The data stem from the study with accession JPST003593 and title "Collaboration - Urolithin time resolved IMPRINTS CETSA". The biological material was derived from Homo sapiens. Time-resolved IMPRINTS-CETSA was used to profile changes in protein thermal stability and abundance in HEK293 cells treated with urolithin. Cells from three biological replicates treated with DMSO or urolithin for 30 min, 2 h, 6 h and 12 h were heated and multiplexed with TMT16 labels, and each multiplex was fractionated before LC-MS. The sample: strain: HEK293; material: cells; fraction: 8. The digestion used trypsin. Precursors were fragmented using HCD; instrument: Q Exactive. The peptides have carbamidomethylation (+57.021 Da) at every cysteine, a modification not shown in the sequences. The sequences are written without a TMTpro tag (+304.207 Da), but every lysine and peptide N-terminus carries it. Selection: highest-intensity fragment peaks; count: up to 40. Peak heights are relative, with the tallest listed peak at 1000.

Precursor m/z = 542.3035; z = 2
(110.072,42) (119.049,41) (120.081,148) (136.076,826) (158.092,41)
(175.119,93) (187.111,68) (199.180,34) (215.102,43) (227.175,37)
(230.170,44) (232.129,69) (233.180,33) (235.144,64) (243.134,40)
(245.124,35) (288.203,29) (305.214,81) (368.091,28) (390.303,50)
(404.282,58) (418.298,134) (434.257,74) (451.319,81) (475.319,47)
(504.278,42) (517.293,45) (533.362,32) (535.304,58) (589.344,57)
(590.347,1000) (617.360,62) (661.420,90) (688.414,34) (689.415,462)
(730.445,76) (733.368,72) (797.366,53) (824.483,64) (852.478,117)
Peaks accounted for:
* 232.129 = y2
* 418.298 = b1
* 475.319 = b2
* 590.347 = b3
* 689.415 = b4
* 852.478 = b5
* 215.102 = y2-NH3
* 390.303 = a1
* 661.420 = a4
* 824.483 = a5
* 136.076 = imm. Y
* 305.214 = tag ion
Proposed sequence: LGDVYVN
Assignment confidence: 0.90
PTMs: only the fixed ones | Calculated mass: 1082.5933 Da | Precursor error: -0.8 ppm | Share of listed intensity explained: 66% | Bond coverage: 5 of 6 | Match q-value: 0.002 | Measured neutral mass: 1082.592 Da | Order not fixed by the main ion series: V6-N7